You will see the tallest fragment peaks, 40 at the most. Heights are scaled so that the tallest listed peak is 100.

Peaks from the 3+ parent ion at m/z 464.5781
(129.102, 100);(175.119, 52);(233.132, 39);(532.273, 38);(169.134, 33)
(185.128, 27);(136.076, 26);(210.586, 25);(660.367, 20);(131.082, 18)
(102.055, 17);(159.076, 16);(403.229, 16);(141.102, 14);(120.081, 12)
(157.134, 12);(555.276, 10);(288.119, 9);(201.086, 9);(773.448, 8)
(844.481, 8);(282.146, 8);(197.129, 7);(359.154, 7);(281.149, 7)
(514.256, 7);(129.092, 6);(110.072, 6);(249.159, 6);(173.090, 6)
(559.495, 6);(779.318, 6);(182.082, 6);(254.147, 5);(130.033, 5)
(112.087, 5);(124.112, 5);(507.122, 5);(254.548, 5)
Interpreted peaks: 175.119 = y1, 403.229 = y3, 532.273 = y4, 660.367 = y5, 773.448 = y6, 844.481 = y7, 514.256 = y4-H2O, 197.129 = b2-CH4SO, 555.276 = b6-CH4SO, 233.132 = a2, 288.119 = internal SAE, 359.154 = internal SAEA, 102.055 = imm. E, 112.087 = imm. R-NH3
Proposed sequence: M(+15.99)LSAEALKEIDR, 0.99
Modifications: oxidation on M1
Formula: C58H102N16O21S
Theoretical neutral mass: 1390.7126 Da
Backbone bonds with an ion: 6 of 11
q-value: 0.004
Protein match: NADH dehydrogenase chain E (nuoE, Q0KCS6)
Taxon: Cupriavidus necator
Precursor neutral mass: 1390.712 Da
Order not fixed by the main ion series: M1-E5, I10-D11

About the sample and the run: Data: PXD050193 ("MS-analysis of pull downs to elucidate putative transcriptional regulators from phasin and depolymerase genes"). The specimen is from Cupriavidus necator H16. Recorded for this sample: strain: Re2058/pCB113 (derived from H16); material: promoter pull-down eluate from crude protein extract; medium: mineral salts medium with canola oil and urea; treatment: promoter DNA pull-down. Proteolysis: trypsin. Data acquired on Q Exactive HF. The software merged each recognised isotope cluster into one peak at charge 1.